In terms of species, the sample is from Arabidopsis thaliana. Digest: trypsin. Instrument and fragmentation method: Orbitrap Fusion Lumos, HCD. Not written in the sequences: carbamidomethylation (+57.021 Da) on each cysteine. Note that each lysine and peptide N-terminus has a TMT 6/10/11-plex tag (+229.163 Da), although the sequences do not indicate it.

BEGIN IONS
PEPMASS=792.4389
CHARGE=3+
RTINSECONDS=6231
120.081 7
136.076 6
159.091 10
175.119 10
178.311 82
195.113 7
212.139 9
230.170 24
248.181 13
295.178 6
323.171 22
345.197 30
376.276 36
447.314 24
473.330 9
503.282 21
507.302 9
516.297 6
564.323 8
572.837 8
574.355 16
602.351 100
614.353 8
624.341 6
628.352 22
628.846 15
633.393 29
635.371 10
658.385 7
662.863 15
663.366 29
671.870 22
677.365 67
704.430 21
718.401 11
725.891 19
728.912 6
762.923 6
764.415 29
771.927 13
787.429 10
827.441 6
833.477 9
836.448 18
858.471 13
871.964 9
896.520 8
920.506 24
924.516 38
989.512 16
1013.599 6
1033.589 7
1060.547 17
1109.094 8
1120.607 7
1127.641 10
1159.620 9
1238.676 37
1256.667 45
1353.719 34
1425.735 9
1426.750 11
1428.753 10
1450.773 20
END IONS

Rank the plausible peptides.
RVSAGLAENQSLSEAWAK (confident, 99%)

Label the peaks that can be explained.
159.091 (imm. W), 230.170 (cleaved tag), 376.276 (y1), 447.314 (y2), 507.302 (b8 2+), 564.323 (b9 2+), 628.352 (b10 2+), 633.393 (y3), 662.863 (b11-H2O 2+), 671.870 (b11 2+), 704.430 (y4), 762.923 (b13-H2O 2+), 771.927 (b13 2+), 827.441 (b14-H2O 2+), 833.477 (y5), 836.448 (b14 2+), 871.964 (b15 2+), 920.506 (y6), 1013.599 (b8), 1033.589 (y7), 1127.641 (b9), 1238.676 (b10-NH3)
Probable second peptide in the scan: SWVPPQPPPVAMAEAVEAIR, 3+, precursor 792.10. Ions: 175.119 (y1), 503.282 (b2), 602.351 (b3), 658.385 (y6), 787.429 (y7), 858.471 (y8), 924.516 (b6), 989.512 (y9), 1060.547 (y10), 1159.620 (y11), 1256.667 (y12), 1353.719 (y13), 1450.773 (y14)